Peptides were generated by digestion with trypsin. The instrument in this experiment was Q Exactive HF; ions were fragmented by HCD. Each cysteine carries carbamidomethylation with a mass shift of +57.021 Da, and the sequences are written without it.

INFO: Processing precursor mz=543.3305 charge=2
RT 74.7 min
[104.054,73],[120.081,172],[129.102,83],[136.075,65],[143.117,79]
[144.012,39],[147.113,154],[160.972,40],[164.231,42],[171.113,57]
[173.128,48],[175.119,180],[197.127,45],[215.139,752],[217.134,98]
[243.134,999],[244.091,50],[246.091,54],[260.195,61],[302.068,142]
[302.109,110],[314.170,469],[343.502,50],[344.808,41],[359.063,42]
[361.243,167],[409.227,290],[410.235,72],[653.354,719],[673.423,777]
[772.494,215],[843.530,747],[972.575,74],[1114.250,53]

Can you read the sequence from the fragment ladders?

The precursor has m/z 543.3305 and charge 2+, which gives a neutral mass of 1084.646 Da.

y ions in order from the C-terminus, measured from water plus a proton (19.018):
y1 147.113: +128.095 = K
y2 260.195: +113.082 = L/I
y3 361.243: +101.048 = T
y(n) 673.423: +312.180 = a stretch that the mass alone does not identify
y(n) 772.494: +99.071 = V
y(n) 843.530: +71.036 = A
y(n) 972.575: +129.045 = E
From the last y ion to the intact peptide (MH+): 113.08 = L/I

Stepping through the b ions from the N-terminus, beginning from a proton (1.007):
b2 243.134: +242.127 = a mass that would fit E + L/I, or K + N
b3 314.170: +71.036 = A

What the steps support is LEAV<gap 312.180>TLK; they leave the rest open. L = Leu or Ile.

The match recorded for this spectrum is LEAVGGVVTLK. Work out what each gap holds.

- GGVV: calculated 312.180, observed 312.180
Total: 1084.649 Da calculated, 1084.646 Da from the precursor.

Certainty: very high
Fragment matches: 147.113 [y1 +K] | 260.195 [y2 +L] | 361.243 [y3 +T] | 673.423 [y7] | 772.494 [y8 +V] | 843.530 [y9 +A] | 972.575 [y10 +E] | 243.134 [b2 +LE] | 314.170 [b3 +A] | 129.102 [y1-H2O] | 215.139 [a2] | 143.117 [int. AV-CO] | 171.113 [int. AV]